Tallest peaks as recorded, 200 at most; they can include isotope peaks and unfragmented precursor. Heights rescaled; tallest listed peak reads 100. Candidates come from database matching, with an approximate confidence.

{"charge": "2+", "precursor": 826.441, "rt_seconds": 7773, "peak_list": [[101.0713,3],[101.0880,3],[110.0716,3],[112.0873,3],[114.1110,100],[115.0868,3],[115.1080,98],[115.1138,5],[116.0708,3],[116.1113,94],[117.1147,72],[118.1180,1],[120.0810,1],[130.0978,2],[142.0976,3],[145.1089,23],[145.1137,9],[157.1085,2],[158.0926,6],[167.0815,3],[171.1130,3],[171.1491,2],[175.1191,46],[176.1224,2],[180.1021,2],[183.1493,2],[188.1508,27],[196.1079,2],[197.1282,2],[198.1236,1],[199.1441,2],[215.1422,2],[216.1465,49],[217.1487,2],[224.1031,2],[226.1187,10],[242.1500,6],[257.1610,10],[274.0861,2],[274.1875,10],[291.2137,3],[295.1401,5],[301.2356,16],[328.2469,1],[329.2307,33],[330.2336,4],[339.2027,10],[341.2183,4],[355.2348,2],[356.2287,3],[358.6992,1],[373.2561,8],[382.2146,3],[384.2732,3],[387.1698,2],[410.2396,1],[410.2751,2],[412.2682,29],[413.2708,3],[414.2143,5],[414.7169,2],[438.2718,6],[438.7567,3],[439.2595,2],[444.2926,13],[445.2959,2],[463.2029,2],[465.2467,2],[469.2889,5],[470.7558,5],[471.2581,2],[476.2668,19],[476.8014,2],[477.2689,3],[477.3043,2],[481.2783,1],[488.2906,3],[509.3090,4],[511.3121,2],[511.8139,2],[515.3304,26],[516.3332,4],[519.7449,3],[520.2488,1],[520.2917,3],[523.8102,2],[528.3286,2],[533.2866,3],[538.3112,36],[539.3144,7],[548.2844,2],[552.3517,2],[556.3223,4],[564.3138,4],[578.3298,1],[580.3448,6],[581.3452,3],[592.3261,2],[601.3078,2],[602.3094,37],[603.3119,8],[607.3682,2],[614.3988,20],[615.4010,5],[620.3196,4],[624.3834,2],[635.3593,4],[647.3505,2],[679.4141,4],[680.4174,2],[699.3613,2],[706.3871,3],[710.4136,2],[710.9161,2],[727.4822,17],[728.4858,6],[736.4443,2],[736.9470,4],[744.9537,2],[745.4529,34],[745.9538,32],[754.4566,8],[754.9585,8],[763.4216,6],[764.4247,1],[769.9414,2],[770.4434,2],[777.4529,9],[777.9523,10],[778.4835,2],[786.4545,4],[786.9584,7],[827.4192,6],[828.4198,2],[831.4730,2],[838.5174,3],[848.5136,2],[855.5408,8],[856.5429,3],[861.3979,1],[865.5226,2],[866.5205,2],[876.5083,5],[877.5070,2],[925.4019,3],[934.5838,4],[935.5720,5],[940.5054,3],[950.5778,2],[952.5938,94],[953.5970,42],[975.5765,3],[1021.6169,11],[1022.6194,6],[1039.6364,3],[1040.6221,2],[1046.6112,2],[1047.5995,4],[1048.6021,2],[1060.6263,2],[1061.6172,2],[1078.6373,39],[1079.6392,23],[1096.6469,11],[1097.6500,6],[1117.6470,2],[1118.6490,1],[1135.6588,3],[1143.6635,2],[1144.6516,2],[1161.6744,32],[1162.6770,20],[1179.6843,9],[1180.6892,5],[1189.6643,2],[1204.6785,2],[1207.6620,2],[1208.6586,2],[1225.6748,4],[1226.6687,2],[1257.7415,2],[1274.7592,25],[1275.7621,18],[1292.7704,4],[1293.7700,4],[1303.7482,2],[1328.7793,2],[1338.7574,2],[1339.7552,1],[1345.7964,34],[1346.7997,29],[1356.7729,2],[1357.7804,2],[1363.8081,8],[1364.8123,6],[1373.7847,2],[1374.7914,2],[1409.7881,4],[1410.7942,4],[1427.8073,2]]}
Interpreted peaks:
- y1 +R, 175.12
- y2 +V, 274.19
- y3 +V, 373.26
- y4 +A, 444.29
- y5 +A, 515.33
- y6 +V, 614.40
- y7 +L, 727.48
- y8 +Q, 855.54
- y9 +P, 952.59
- y9(2+), 476.80
- b1 +[iTRAQ4plex]-A, 216.15
- b2 +L, 329.23
- b3 +M[Oxidation], 476.27
- b4 +G, 533.29
- b7 +S[Phospho]PQ, 925.40
- y1-18, 157.11
- y1-17, 158.09
- y2-17, 257.16
- y3-17, 356.23
- y8-17, 838.52
- y9-17, 935.57
- y10-98, 1021.62
- y10-98(2+), 511.31
- y11-98, 1078.64
- y12-98, 1225.67
- y13-98, 1338.76
- b3-64, 412.27
- b4-64, 469.29
- b5-98, 602.31
- b6-98, 699.36
- b7-64, 861.40
- b8-98, 940.51
- a1, 188.15
- a2, 301.24
- parent-98(2+), 777.45
- int VA, 171.11
- int VV-28, 171.15
- int PQ-28, 198.12
- int VV, 199.14
- int PQ, 226.12
- int QL, 242.15
- int PQL, 339.20
- int QLV, 341.22
- int LVAA, 355.23
- int PQLV, 438.27
- int PQLVA, 509.31
- int PQLVAA, 580.34
- immonium Q, 101.07
- immonium R-17, 112.09
- whole tag, 145.11
- reporter ion, 114.11
- reporter ion, 115.11
- reporter ion, 115.11
- reporter ion, 116.11
- reporter ion, 117.11
- reporter ion 13C, 118.12
- y1 13C, 176.12
- b1 13C, 217.15
- b2 13C, 330.23
- b3-64 13C, 413.27
- y4 13C, 445.30
- b3 13C, 477.27
- y9(2+) 13C, 477.30
- y10-98(2+) 13C, 511.81
- y5 13C, 516.33
- int PQLVAA 13C, 581.35
- b5-98 13C, 603.31
- y6 13C, 615.40
- y7 13C, 728.49
- parent-98(2+) 13C, 777.95
- y8 13C, 856.54
- y9 13C, 953.60
- y10-98 13C, 1022.62
- y11-98 13C, 1079.64
- y12-98 13C, 1226.67
- y13-98 13C, 1339.76
Best hit: [iTRAQ4plex]-ALM[Oxidation]GS[Phospho]PQLVAAVVR (confident, 99%)
Formula: C66[13C]3H123N19[15N]O22PS
Share of listed intensity explained: 66%
Backbone bonds with an ion: 13 of 13
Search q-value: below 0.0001
Residues whose order the peaks leave open: none

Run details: The sample was prepared from Mus musculus. Sample details: material: primary astrocytes; extract: singly phosphorylated peptides; fraction: 2. The peptides come from proteins digested with trypsin. Which instrument? Q Exactive.